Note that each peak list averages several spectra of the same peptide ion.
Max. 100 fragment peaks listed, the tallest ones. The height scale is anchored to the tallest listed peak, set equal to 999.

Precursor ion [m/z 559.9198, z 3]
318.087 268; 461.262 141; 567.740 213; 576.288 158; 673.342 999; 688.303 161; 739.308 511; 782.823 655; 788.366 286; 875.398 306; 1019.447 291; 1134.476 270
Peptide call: LSDDIDGSSDPDADKK 99%
Chemical formula: C67H108N18O32 | Monoisotopic mass: 1676.7377 Da | Matched intensity: 96% | Bonds covered: 9 of 15 | Order not fixed by the main ion series: D3-I5, G7-S8, A13-K16
Peak annotations: int. SDD 318.087, y4 461.262, y11++ 567.740, y5 576.288, y6 673.342, y14++ 739.308, y15++ 782.823, y7 788.366, y8 875.398, y10 1019.447, y11 1134.476

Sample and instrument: The biological source of the sample is Zea mays. Fragmentation = CID.